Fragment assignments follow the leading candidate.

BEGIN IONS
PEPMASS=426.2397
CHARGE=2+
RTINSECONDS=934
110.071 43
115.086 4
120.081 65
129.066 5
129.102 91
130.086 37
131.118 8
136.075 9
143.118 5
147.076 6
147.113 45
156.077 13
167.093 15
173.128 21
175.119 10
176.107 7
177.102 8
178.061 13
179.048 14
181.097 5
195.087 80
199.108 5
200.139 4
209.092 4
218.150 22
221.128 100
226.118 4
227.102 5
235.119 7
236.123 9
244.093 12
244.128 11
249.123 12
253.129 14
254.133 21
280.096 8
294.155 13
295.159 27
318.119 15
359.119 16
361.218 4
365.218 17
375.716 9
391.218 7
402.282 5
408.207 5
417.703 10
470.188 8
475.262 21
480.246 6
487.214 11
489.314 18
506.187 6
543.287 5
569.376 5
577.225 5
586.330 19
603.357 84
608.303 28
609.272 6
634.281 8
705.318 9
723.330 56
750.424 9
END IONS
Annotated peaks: 147.113 y1 +K | 402.282 y3 +VR | 489.314 y4 +S | 603.357 y5 +N | 750.424 y6 +F | 375.716 y6 2+ | 249.123 b2 +TF | 129.102 y1-H2O | 130.086 y1-NH3 | 586.330 y5-NH3 | 221.128 a2 | 120.081 imm. F
Peptide call: TFNSVRK
Est. probability: 0.99
Explained intensity: 42%; Observed mass: 850.465 Da; Termini: one end was not made by the enzyme

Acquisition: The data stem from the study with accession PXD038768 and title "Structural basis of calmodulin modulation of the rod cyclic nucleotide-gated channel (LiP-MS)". Species: Bos taurus. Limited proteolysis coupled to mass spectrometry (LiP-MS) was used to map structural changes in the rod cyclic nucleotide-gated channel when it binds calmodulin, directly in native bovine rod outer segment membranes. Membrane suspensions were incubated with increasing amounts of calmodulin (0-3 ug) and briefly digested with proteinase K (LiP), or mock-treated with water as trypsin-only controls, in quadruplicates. Conditions of this sample: material: rod outer segment membranes. Proteins were proteolysed with trypsin. These are HCD spectra acquired on Orbitrap Exploris 480.